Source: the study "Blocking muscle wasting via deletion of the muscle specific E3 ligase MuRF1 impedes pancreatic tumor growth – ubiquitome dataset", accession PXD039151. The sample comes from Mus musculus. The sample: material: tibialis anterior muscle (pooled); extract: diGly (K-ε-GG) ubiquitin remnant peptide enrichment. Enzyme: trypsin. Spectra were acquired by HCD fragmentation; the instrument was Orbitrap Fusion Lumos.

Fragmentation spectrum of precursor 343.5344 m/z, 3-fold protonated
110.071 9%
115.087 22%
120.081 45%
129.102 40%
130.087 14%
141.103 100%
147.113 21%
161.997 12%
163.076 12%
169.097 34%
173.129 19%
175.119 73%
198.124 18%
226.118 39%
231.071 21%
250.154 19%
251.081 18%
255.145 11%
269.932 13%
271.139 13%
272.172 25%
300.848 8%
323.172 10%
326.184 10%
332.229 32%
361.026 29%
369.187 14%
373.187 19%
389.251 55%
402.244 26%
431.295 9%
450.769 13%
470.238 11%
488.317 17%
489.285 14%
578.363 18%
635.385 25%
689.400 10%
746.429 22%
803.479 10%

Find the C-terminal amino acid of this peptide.
K (lysine).

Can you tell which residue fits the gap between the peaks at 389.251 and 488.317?
A residue mass of 99.068, that of valine (V), matches the observed gap of 99.066.

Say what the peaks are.
immonium F (120.08) | y1-H2O (129.10) | y1-NH3 (130.09) | a2 (141.10) | y1 (147.11) | b2 (169.10) | internal PPQ (323.17) | internal PQF (373.19) | y2 (389.25) | internal PPQF (470.24) | y3 (488.32) | internal FVK[GG] (489.29) | y4 (635.39)

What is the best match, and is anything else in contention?
APPQFVK[GG]K
ID confidence: confident, 99%
Other candidates: none close

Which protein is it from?
Titin (Ttn, A2ASS6), residues 8378 to 8385.

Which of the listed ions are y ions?
y1, y2, y3 and y4.